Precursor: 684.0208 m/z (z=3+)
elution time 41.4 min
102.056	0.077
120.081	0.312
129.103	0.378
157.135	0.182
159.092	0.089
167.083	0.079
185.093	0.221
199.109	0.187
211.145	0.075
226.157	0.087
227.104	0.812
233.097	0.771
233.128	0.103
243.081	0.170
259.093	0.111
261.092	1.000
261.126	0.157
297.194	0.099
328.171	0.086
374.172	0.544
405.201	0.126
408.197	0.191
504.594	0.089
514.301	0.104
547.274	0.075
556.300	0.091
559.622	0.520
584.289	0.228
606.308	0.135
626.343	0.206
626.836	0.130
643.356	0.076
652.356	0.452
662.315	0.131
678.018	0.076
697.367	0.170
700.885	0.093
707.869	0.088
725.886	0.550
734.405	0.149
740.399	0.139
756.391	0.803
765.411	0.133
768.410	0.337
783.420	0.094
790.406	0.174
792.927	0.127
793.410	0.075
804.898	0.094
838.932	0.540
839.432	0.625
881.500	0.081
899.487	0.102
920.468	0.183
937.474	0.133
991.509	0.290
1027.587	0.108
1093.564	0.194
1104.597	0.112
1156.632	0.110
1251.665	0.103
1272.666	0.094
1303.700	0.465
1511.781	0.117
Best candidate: EMIPEFPLGVFKDAAKEE
Estimated confidence: 0.90
Other possibilities: none in contention
Chemical formula: C94H144N20O29S; Precursor error: +13.5 ppm; Backbone bonds with an ion: 10 of 17; Order not fixed by the main ion series: E1-M2, P4-E5, P7-L8, G9-V10, K16-E18
Ion assignments:
- a1, 102.056
- immonium F, 120.081
- a2, 233.097
- b2-H2O, 243.081
- y2-H2O, 259.093
- b2, 261.092
- b3, 374.172
- y3, 405.201
- y5, 547.274
- y12-H2O++, 643.356
- y12++, 652.356
- y6, 662.315
- prec-H2O+++, 678.018
- y13++, 725.886
- y7, 790.406
- y15++, 838.932
- y15++ isotope, 839.432
- y8, 937.474
- y10, 1093.564
- y12, 1303.700
Probable second peptide in the scan: ALPKGDWIAGTIPYFIAADKGGMVSR (4+), giving y6 606.308, y7 734.405, b7 768.410, b8 881.500, y9 920.468, y10 991.509, y11 1104.597, y12 1251.665, y14 1511.781

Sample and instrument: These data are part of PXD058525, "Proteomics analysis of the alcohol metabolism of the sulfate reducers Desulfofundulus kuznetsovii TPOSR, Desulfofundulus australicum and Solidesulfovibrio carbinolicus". Experimental condition: material: cells; genotype: wild type; treatment: electron donor: methanol; dose: 20 mM; medium: sulfate basal medium with cobalt and vitamin B12; time: mid-exponential phase. Proteins were digested with trypsin. Setup: Orbitrap Exploris 480, HCD.